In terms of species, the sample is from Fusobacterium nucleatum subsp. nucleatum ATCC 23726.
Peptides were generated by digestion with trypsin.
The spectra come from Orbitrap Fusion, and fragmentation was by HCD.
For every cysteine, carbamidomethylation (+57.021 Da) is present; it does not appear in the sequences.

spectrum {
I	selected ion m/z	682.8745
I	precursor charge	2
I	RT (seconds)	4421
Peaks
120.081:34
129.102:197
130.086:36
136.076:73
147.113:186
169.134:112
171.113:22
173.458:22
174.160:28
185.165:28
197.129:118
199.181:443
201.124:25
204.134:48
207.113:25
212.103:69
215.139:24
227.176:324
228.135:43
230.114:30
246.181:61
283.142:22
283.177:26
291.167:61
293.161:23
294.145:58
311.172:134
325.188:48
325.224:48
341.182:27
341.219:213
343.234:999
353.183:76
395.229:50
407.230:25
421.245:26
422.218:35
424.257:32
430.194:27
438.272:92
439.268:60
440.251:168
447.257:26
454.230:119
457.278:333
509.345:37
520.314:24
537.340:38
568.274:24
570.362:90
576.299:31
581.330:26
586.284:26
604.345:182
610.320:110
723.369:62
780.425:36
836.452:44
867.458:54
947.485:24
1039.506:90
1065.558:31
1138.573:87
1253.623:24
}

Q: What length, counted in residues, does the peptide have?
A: Number of residues: 14.

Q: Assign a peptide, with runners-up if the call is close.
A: IIVGDSGIGVYSGK
Confidence: very high

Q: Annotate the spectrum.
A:
a2: 199.18
b2: 227.18
y1-H2O: 129.10
y1: 147.11
y4: 454.23
y6: 610.32
y11: 1039.51
y12: 1138.57
immonium Y: 136.08
y3: 291.17
y9: 867.46
y2: 204.13
int(GIG): 228.14
y8: 780.43
y1-NH3: 130.09

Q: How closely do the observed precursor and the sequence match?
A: The error is -0.2 ppm, given a calculated m/z of 682.8746.

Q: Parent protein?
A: Autotransporter beta-domain protein (HMPREF0397_0488, D5RBA3), residues 1275 to 1288.

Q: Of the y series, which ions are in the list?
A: y1, y2, y3, y4, y6, y8, y9, y11 and y12.